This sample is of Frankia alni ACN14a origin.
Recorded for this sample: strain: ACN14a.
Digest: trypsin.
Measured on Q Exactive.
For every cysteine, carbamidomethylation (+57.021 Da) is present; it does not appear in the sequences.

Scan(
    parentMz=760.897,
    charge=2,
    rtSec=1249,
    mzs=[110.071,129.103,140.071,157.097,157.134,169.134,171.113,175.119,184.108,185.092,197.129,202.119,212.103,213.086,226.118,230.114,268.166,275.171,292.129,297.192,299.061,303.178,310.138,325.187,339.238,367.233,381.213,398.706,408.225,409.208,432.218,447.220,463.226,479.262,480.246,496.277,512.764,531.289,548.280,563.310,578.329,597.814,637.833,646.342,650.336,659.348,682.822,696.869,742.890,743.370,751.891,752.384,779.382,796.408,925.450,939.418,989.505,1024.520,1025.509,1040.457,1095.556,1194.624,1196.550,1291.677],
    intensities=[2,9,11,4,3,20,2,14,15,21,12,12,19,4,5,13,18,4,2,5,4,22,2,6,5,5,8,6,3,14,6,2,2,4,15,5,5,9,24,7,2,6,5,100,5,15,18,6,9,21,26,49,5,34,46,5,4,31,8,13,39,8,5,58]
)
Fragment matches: y11 2+ = 646.34; y11 = 1291.68; precursor-NH3 2+ = 752.38; y7 = 925.45; y9 = 1095.56; y6 = 796.41; y8 = 1024.52; precursor-H2O 2+ = 751.89; y9 2+ = 548.28; y2 = 303.18; int. PV-CO = 169.13; b2-H2O = 212.10; int. PVA = 268.17; b5-NH3 = 480.25; y5 = 659.35; b4-NH3 = 409.21; y1 = 175.12; b2 = 230.11; a2 = 202.12; int. PV = 197.13; y4 = 531.29; y10 = 1194.62; y3 = 432.22; y6 2+ = 398.71; y10 2+ = 597.81; y12 2+ = 696.87; y11-NH3 2+ = 637.83; y8 2+ = 512.76; int. PVAV = 367.23; y6-NH3 = 779.38; int. PVAVE = 496.28; b2-NH3 = 213.09; b5-H2O = 479.26; b4-H2O = 408.23; b3-NH3 = 310.14; imm. H = 110.07; b6-H2O = 578.33; int. VA = 171.11; y7 2+ = 463.23
Sequences that fit:
1. QTPVAVEHQVEQR, 99%
Mods: none
Formula: C64H105N21O22
Explained intensity: 77%
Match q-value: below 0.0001
Protein match: Uncharacterized protein (FRAAL5839, Q0RDJ8)
Species: Frankia alni
Measured neutral mass: 1519.779 Da
Order not fixed by the main ion series: none